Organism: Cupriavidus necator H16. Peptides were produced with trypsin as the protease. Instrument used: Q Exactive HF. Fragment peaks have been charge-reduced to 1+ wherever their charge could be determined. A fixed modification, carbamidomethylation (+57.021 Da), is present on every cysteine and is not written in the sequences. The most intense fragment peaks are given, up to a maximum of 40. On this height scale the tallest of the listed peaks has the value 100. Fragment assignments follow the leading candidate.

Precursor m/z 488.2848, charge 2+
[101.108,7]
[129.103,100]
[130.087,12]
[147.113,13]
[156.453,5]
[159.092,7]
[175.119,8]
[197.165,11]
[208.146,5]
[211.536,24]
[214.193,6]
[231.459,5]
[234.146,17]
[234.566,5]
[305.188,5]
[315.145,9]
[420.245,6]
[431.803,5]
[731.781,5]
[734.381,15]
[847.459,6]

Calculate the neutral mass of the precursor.
Taking the proton mass 1.00728 off the m/z and then multiplying by 2 gives 974.555 Da.

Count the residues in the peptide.
The peptide has 8 residues.

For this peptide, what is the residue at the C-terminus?
K, that is, lysine.

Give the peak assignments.
101.108 [a1] | 129.103 [y1-H2O] | 130.087 [y1-NH3] | 147.113 [y1] | 159.092 [immonium W] | 214.193 [a2] | 234.146 [y2] | 420.245 [y4] | 734.381 [y6] | 847.459 [y7]

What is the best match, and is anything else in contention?
KIWQSVSK
Posterior probability: 99%

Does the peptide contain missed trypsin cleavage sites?
1 missed: after K1.

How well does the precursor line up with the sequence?
Taking 488.2847 as the calculated m/z, the error equals +0.1 ppm.

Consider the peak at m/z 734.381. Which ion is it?
Ion y6 is the peak at m/z 734.381: the last 6 residues (WQSVSK), charge 1+.